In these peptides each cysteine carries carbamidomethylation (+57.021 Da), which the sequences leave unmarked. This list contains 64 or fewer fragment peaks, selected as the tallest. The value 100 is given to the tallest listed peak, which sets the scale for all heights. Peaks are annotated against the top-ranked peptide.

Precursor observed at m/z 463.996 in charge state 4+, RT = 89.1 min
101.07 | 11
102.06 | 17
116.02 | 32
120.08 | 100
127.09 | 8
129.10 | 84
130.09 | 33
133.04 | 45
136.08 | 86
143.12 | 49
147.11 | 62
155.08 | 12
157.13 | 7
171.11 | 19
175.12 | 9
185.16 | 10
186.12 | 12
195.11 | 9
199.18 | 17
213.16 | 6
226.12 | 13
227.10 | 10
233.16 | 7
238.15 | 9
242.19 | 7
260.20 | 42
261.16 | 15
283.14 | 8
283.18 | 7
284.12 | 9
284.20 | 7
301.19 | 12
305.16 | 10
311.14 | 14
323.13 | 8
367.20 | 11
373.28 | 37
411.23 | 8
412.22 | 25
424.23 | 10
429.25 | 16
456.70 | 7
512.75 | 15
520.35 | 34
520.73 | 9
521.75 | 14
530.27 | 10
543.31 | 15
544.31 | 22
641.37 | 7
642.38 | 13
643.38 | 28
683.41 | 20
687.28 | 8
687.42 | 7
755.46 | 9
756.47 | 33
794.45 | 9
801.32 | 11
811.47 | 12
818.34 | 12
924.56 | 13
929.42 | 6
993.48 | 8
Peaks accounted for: y1 +K = 147.11 | y2 +I = 260.20 | y3 +L = 373.28 | y4 +F = 520.35 | y5 +Y = 683.41 | y6 +Q = 811.47 | y7 +L = 924.56 | y10 2+ +DNK = 641.37 | b2 +KG = 186.12 | b3 +P = 283.18 | b4 +E = 412.22 | b6 +CD = 687.28 | b7 +N = 801.32 | b8 +K = 929.42 | b9 2+ +L = 521.75 | y1-H2O = 129.10 | y1-NH3 = 130.09 | y2-H2O = 242.19 | y6-NH3 = 794.45 | b8-NH3 2+ = 456.70 | b9-H2O 2+ = 512.75 | internal GP-CO = 127.09 | internal GP = 155.08 | internal PE = 227.10 | internal FL-CO = 233.16 | internal FL = 261.16 | internal YF-CO = 283.14 | internal GPE = 284.12 | internal YF = 311.14 | internal YFL = 424.23 | imm(Q) = 101.07 | imm(E) = 102.06 | imm(F) = 120.08 | imm(C(cam)) = 133.04 | imm(Y) = 136.08
Peptide: KGPECDNKLQYFLIK
Estimated probability: 99%
Formula: C84H133N21O24S; Calculated mass: 1851.9553 Da; Share of listed intensity explained: 66%; Cleavages seen: 13 of 14; From protein: Solute carrier organic anion transporter family member 1A1 (Slco1a1, Q9QXZ6); Location: 502-516; Organism: Mus musculus; Precursor neutral mass: 1851.955 Da; Residues the ladder does not order: K1-G2
Apparently also in the isolation window: GLLVLEGPK (2+), giving b2 = 171.11 | b3 = 284.20 | y3 = 301.19 | y6 = 642.38 | y7 = 755.46

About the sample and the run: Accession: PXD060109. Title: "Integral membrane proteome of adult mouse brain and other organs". The sample was obtained from Mus musculus. Sample conditions: genotype: wild type; material: kidney; extract: integral membrane fraction (carbonate-extracted); time: adult. The proteins had been digested by trypsin.